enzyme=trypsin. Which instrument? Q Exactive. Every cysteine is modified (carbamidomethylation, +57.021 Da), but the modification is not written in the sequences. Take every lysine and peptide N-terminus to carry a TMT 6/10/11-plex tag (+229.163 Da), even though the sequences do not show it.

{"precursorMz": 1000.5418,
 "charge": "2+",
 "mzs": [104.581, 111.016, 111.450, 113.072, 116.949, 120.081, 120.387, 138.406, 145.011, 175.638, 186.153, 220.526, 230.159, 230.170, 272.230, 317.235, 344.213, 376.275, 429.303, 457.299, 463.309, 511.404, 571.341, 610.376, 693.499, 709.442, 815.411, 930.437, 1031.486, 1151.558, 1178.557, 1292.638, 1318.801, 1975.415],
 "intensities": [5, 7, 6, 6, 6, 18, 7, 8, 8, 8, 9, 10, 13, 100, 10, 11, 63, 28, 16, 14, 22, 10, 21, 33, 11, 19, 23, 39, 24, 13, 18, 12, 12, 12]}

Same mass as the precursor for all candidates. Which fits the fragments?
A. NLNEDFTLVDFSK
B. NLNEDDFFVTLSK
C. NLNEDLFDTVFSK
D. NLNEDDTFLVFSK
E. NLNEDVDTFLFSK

The answer is D.

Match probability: 99%
Annotation: whole tag (230.170) | b1+ (344.213) | b6+ (930.437) | y3+ (610.376) | y1+ (376.275) | b7+ (1031.486) | b5+ (815.411) | y2+ (463.309) | b3+ (571.341) | y4+ (709.442) | imm F (120.081) | b8+ (1178.557) | a2+ (429.303) | b2+ (457.299)